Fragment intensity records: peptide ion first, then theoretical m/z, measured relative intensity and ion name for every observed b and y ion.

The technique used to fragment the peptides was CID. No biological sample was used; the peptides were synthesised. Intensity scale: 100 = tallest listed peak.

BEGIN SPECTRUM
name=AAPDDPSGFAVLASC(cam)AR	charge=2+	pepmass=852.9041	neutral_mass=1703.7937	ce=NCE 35
   mass/charge  INTENSITY [%]     assignment
       406.187              1             y3
       470.188              3             b5
       493.219              6             y4
       564.256              7             y5
       618.314              3          y12^2
       675.827              2          y13^2
       677.340              9             y6
       776.408              4             y7
       781.867            100          y15^2
       817.386              2          y16^2
       847.445              3             y8
       929.400              2            b10
       994.514              2             y9
      1028.468              4            b11
      1051.535              2            y10
      1138.567              1            y11
      1141.552              4            b12
      1212.589              4            b13
      1235.620             21            y12
      1350.647              2            y13
END SPECTRUM

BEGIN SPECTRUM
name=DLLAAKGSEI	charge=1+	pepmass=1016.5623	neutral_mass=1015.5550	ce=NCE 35
   mass/charge  INTENSITY [%]     assignment
       342.202             17             b3
       413.239             22             b4
       484.277             54             b5
       533.293             49             y5
       604.330             34             y6
       612.372              5             b6
       669.393             24             b7
       675.367             19             y7
       756.425             33             b8
       788.451             16             y8
       885.468            100             b9
       901.535             88             y9
END SPECTRUM

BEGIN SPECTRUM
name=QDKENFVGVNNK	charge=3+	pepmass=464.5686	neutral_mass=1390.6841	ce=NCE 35
   mass/charge  INTENSITY [%]     assignment
       266.148              4           y5^2
       315.682             11           y6^2
       375.199              5             y3
       381.674             13           b6^2
       389.216              1           y7^2
       431.209             56           b7^2
       446.238              6           y8^2
       474.267              5             y4
       501.230              3             b4
       531.289            100             y5
       574.807              4          y10^2
       615.273              1             b5
       630.357             14             y6
       762.342             10             b6
END SPECTRUM

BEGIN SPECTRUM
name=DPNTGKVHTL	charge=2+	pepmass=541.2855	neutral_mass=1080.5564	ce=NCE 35
   mass/charge  INTENSITY [%]     assignment
       233.150              3             y2
       370.208              3             y3
       425.214              3           b8^2
       428.178              5             b4
       435.246              6           y8^2
       469.277              2             y4
       475.738             12           b9^2
       483.772            100           y9^2
       485.199              6             b5
       597.372              1             y5
       654.393              7             y6
       712.362              2             b7
       755.441              3             y7
       849.421              4             b8
       869.484              2             y8
END SPECTRUM

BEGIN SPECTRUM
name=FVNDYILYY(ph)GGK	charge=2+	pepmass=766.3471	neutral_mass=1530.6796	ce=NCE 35
   mass/charge  INTENSITY [%]     assignment
       247.144              8             b2
       261.156              6             y3
       361.187              7             b3
       447.212              1           y7^2
       476.214             15             b4
       504.185             46             y4
       639.277             24             b5
       643.279             19          y10^2
       667.249             74             y5
       752.361             36             b6
       780.333            100             y6
       865.445             22             b7
       893.417             69             y7
      1028.509             17             b8
      1056.480             33             y8
      1171.507             22             y9
      1271.538             13             b9
      1285.550             59            y10
      1328.560              1            b10
      1384.618              1            y11
      1385.581              3            b11
END SPECTRUM

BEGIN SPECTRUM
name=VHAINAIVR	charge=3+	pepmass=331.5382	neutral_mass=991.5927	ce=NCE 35
   mass/charge  INTENSITY [%]     assignment
       175.119             13             y1
       194.139             13           y3^2
       229.658              6           y4^2
       237.135              2             b2
       268.153             13           b5^2
       274.187            100             y2
       286.679              6           y5^2
       303.672             23           b6^2
       308.172              2             b3
       360.214             67           b7^2
       378.740              3           y7^2
       387.271             35             y3
       409.748              3           b8^2
       421.256              4             b4
       458.309             14             y4
       535.299              8             b5
       606.336             36             b6
END SPECTRUM